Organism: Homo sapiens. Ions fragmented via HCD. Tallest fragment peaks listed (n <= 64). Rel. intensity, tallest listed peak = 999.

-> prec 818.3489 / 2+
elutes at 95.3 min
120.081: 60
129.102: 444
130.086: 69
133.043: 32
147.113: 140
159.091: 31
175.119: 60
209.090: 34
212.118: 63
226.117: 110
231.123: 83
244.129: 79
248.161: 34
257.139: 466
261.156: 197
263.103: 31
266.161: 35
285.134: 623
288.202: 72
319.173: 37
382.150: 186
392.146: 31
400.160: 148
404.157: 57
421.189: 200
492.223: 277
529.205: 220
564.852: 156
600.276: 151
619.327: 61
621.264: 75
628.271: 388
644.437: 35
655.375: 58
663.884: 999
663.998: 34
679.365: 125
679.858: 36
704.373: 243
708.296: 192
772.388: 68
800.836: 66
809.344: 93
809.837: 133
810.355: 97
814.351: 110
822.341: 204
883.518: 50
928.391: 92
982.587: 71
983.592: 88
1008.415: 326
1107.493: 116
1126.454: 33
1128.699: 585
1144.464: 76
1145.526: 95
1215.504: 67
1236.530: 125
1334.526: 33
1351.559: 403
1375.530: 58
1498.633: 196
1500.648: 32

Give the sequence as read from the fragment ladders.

Precursor m/z 818.3489 at 2+ works out to 1634.683 Da neutral mass.

y ladder, read from the C-terminal end, beginning with water plus a proton (19.018):
y1 147.113: +128.095 = K
y2 261.156: +114.043 = N
y3 421.189: +160.033 = C(+57.02)
y4 492.223: +71.034 = A
y5 621.264: +129.041 = E
y6 708.296: +87.032 = S
y7 822.341: +114.045 = N
y8 1008.415: +186.074 = W
y9 1107.493: +99.078 = V
y10 1236.530: +129.037 = E
y11 1351.559: +115.029 = D
y12 1498.633: +147.074 = F
Intact peptide (MH+) less the final y ion: 137.06 = H

b series from the N-terminal end, starting value H+ (1.007):
b2 285.134: +284.127 = a gap that fits F + H (order open)
b3 400.160: +115.026 = D
b4 529.205: +129.045 = E
b5 628.271: +99.066 = V
b6 814.351: +186.080 = W
b7 928.391: +114.040 = N
b9 1144.464: +216.073 = a gap that fits D + T, or E + S (order open)
b10 1215.504: +71.040 = A
b11 1375.530: +160.026 = C(+57.02)
The whole peptide (MH+ - H2O) lies 242.15 above the last b ion, matching a gap that fits K + N (order open)

Sequence matched: HFDEVWNSEAC[+57.0215]NK (theoretical mass 1634.678 Da).

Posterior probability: 0.99
Fragment assignments: {"147.113": "y1 +K", "261.156": "y2 +N", "421.189": "y3 +C[+57.0215]", "492.223": "y4 +A", "621.264": "y5 +E", "708.296": "y6 +S", "822.341": "y7 +N", "1008.415": "y8 +W", "1107.493": "y9 +V", "1236.530": "y10 +E", "1351.559": "y11 +D", "1498.633": "y12 +F", "285.134": "b2 +HF", "400.160": "b3 +D", "529.205": "b4 +E", "628.271": "b5 +V", "814.351": "b6 +W", "928.391": "b7 +N", "1144.464": "b9 +SE", "1215.504": "b10 +A", "1375.530": "b11 +C[+57.0215]", "129.102": "y1-H2O", "130.086": "y1-NH3", "244.129": "y2-NH3", "404.157": "y3-NH3", "1334.526": "y11-NH3", "382.150": "b3-H2O", "1126.454": "b9-H2O", "257.139": "a2", "600.276": "a5", "809.344": "precursor-H2O(2+)", "809.837": "precursor-NH3(2+)", "263.103": "int. FD", "392.146": "int. FDE", "120.081": "F immonium", "133.043": "C(cam) immonium", "159.091": "W immonium"}